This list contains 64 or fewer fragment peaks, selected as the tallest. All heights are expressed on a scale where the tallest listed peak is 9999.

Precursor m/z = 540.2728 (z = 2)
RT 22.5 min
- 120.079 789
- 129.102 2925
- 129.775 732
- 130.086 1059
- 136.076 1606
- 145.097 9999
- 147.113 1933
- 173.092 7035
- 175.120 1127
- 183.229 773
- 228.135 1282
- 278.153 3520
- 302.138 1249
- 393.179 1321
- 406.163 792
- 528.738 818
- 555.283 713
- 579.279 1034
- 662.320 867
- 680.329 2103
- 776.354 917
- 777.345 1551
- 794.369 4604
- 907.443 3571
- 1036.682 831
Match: TALNTSVDMK (secure)
Modified residues: none
Monoisotopic mass: 1078.5329 Da
Intensity explained: 76%
Backbone bonds with an ion: 7 of 9
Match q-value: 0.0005
Neutral mass: 1078.531 Da
Order not fixed by the main ion series: T1-A2, S6-V7
Annotation:
129.102  y1-H2O+
130.086  y1-NH3+
145.097  a2+
147.113  y1+
173.092  b2+
228.135  int(LN)
278.153  y2+
393.179  y3+
579.279  y5+
662.320  y6-H2O+
680.329  y6+
776.354  y7-H2O+
777.345  y7-NH3+
794.369  y7+

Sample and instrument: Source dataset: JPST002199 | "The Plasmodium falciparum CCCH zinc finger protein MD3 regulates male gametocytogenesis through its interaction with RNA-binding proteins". The study asks how the CCCH zinc finger protein MD3 controls male gametocyte development in Plasmodium falciparum. Proximity labelling (BioID) of MD3 in gametocytes, followed by mass spectrometry of the biotinylated proteins, was used to map its interaction network. Proteins were proteolysed with trypsin. Fragment ions were generated by HCD.